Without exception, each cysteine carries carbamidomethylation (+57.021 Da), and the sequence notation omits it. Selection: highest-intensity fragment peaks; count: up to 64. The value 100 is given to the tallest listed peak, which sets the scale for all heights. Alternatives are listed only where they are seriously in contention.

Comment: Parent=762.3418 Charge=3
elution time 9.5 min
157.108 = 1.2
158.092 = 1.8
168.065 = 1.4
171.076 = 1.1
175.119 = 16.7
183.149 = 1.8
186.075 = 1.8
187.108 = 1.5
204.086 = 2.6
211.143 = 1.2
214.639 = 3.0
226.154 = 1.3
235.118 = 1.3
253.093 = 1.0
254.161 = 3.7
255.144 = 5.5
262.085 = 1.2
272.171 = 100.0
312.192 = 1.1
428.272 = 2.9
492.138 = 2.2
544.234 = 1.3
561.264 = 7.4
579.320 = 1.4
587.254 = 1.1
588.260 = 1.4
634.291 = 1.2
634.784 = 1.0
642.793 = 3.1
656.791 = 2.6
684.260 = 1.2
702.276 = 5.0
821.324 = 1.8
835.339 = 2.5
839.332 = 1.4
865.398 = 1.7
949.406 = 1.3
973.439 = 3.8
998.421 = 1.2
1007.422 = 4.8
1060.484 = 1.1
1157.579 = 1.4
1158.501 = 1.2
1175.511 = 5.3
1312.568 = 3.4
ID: RSTTDCGGPKDHPLTCDDPR
Est. probability: 90%
Modifications: only the fixed ones
Elemental formula: C90H145N31O35S2
Theoretical neutral mass: 2283.9961 Da
Precursor mass error: +3.3 ppm
Matched intensity: 85%
Bond coverage: 7 of 19
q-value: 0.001
Interpreted peaks:
| m/z | ion |
|---|---|
| 175.119 | y1 |
| 272.171 | y2 |
| 973.439 | y8 |
| 561.264 | b5 |
| 835.339 | b8 |
| 1060.484 | b10 |
| 1175.511 | b11 |
| 588.260 | b11 2+ |
| 1312.568 | b12 |
| 656.791 | b12 2+ |
| 1007.422 | b18 2+ |
| 157.108 | y1-H2O |
| 158.092 | y1-NH3 |
| 254.161 | y2-H2O |
| 255.144 | y2-NH3 |
| 544.234 | b5-NH3 |
| 998.421 | b18-H2O 2+ |
| 183.149 | int. PL-CO |
| 211.143 | int. PL |
| 226.154 | int. PK |
| 235.118 | int. HP |
| 253.093 | int. DH |
| 262.085 | int. TC |
| 312.192 | int. PLT |
| 492.138 | int. TCDD |
| 702.276 | int. PLTCDD |

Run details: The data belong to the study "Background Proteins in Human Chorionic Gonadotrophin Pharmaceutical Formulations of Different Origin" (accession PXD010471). In terms of species, the sample is from Homo sapiens. Peptides were generated by digestion with trypsin. Fragment spectra were generated by HCD and measured on Q Exactive.